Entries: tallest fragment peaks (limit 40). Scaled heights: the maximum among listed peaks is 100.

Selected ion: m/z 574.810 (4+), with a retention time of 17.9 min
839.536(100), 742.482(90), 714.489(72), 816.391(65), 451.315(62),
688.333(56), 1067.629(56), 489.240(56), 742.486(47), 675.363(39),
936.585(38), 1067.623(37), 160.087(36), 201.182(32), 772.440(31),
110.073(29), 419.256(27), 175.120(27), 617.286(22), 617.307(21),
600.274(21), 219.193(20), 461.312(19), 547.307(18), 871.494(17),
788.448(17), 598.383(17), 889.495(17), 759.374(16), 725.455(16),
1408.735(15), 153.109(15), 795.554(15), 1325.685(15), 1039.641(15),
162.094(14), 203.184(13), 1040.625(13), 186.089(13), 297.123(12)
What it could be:
* (+304.21)-RAPLPPMPTSQGAAQGQER [confident, 99%]
Mods: an iTRAQ 8-plex tag on the N-terminus
Explained intensity: 49%
Protein: Cordon-bleu protein-like 1 (Cobll1, Q3UMF0)
Position in protein: 338-356
Precursor neutral mass: 2295.211 Da
Identified fragments:
175.120,y1
186.089,QG internal
461.312,b1
489.240,y4
600.274,y5-NH3
688.333,y6
714.489,a4
725.455,b4-NH3
742.486,b4
759.374,y7
816.391,y8
839.536,b5
936.585,b6
1039.641,a7
1067.629,b7

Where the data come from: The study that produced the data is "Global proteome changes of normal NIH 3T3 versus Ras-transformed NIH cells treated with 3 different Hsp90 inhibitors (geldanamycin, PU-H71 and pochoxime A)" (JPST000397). The sample was prepared from Mus musculus. The sample: material: cultured fibroblast cells; time: 24 h treatment; medium: DMEM with 10% fetal bovine serum; mixed in run: normal NIH-3T3 and Ras-transformed NIH-3T3 cells treated with vehicle (DMSO), geldanamycin, PU-H71 or pochoxime A. The protein sample was treated with trypsin for digestion. Instrument = TripleTOF 5600.